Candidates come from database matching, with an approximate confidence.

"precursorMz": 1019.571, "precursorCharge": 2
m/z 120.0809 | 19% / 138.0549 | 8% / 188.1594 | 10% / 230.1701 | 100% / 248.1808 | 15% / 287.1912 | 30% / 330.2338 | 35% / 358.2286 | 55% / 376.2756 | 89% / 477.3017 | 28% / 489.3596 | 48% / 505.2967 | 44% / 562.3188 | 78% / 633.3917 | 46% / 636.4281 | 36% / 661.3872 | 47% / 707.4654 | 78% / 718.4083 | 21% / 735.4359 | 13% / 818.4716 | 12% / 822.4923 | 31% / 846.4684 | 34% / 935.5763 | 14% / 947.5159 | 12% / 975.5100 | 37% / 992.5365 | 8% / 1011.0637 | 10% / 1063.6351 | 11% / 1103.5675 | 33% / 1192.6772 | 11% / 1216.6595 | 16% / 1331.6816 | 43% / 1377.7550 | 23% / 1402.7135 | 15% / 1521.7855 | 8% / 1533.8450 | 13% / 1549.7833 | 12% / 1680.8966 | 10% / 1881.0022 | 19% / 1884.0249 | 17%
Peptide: (+229.16)-GAFGVGQEQIDAFLK(+229.16)
Certainty: very strong
Chemical formula: C88[13C]8H150N20[15N]2O26; Calculated monoisotopic mass: 2037.1301 Da; Share of listed intensity explained: 92%; Cleavages seen: 14 of 14; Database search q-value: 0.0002; Source protein: CCR4-NOT transcription complex subunit 1 (CNOT1, A5YKK6); Position in protein: 194-208; Taxon: Homo sapiens; Order not fixed by the main ion series: none
Fragment ions: 230.1701 = intact tag | 376.2756 = y1 | 562.3188 = b4 | 707.4654 = y4 | 358.2286 = b2 | 489.3596 = y2 | 661.3872 = b5 | 633.3917 = a5 | 505.2967 = b3 | 1331.6816 = b11 | 975.5100 = b8 | 636.4281 = y3 | 330.2338 = a2 | 846.4684 = b7 | 1103.5675 = b9 | 822.4923 = y5 | 287.1912 = b1 | 477.3017 = a3 | 1377.7550 = y10 | 718.4083 = b6 | 120.0809 = imm F | 1216.6595 = b10 | 1402.7135 = b12 | 935.5763 = y6 | 1533.8450 = y12 | 818.4716 = a7 | 1549.7833 = b13 | 947.5159 = a8 | 1063.6351 = y7 | 1192.6772 = y8 | 1011.0637 = precursor-17^2 | 1521.7855 = a13

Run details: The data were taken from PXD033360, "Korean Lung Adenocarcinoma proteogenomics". The sample analysed here came from Homo sapiens. Sample conditions: material: lung tissue; clinical group: never-smoker lung adenocarcinoma without EGFR or ALK alteration; extract: tryptic peptides, high-pH reversed-phase fraction, global proteome; fraction: 4. The protease here was trypsin. Fragment spectra were generated by HCD and measured on Q Exactive.